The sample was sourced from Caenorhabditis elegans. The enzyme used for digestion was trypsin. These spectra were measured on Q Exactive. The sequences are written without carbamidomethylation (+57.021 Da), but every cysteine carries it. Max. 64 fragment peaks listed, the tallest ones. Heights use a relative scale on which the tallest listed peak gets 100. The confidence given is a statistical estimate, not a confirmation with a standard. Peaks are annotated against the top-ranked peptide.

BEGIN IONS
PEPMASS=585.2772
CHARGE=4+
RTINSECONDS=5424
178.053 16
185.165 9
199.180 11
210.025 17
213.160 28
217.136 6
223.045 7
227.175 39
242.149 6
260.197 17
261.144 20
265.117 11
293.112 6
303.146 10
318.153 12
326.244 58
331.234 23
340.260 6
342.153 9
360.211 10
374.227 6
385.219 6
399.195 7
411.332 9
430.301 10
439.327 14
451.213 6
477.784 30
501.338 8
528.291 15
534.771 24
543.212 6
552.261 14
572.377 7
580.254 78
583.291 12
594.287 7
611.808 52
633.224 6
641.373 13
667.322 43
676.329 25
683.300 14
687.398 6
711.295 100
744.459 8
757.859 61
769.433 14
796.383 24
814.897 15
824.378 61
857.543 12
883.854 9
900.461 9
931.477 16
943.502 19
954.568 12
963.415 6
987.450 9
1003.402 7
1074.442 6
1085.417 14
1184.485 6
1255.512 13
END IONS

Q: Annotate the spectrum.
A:
y2	260.197
y3	331.234
y4	430.301
y5	501.338
y6	572.377
y9	931.477
y10++	534.771
y11++	583.291
y12++	611.808
y13++	676.329
y14++	757.859
b3	451.213
b4	580.254
b5	711.295
b6	824.378
b7	987.450
b14++	883.854
y13-H2O++	667.322
b2-NH3	303.146
a4	552.261
a5	683.300
a6	796.383
int(AAV)	242.149
int(YE-CO)	265.117
int(YE)	293.112

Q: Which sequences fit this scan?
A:
#1 YRMEMLYEGPHDDEAAVAIK, probability 0.99